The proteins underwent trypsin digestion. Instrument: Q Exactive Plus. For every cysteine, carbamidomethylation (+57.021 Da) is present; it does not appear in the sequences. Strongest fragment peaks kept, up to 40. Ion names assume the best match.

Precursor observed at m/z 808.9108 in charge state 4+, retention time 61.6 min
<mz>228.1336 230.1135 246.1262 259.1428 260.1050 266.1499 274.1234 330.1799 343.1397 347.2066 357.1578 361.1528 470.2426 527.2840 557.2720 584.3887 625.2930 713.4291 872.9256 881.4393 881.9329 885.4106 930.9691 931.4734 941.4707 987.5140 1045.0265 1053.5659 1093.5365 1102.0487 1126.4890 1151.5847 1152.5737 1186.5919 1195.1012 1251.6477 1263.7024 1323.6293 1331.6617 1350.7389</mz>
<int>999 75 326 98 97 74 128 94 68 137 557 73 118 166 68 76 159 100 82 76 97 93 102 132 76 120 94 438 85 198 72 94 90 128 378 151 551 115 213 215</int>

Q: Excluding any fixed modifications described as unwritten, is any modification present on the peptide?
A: The answer is no.

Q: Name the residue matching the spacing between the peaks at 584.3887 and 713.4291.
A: With a residue mass of 129.0426, glutamate (E) matches the gap of 129.0404.

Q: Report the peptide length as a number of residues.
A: It contains 29 residues.

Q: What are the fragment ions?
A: 228.13 (b3), 246.13 (CI-CO internal), 260.11 (VC internal), 274.12 (CI internal), 357.16 (PVC internal), 361.15 (CIS internal), 470.24 (y8-NH3++), 527.28 (y9++), 557.27 (PVCIS internal), 584.39 (y5), 713.43 (y6), 872.93 (y15-NH3++), 881.44 (y15++), 930.97 (y16++), 931.47 (b9), 987.51 (y17++), 1045.03 (y18++), 1053.57 (y9), 1093.54 (y19-NH3++), 1102.05 (y19++), 1151.58 (y20++), 1186.59 (y21-NH3++), 1195.10 (y21++), 1251.65 (y22++), 1263.70 (y11), 1331.66 (y23++), 1350.74 (y12)

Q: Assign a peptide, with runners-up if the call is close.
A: {"GVAFPVCISVNDIVCNHSPLPNEERPALK": "99%"}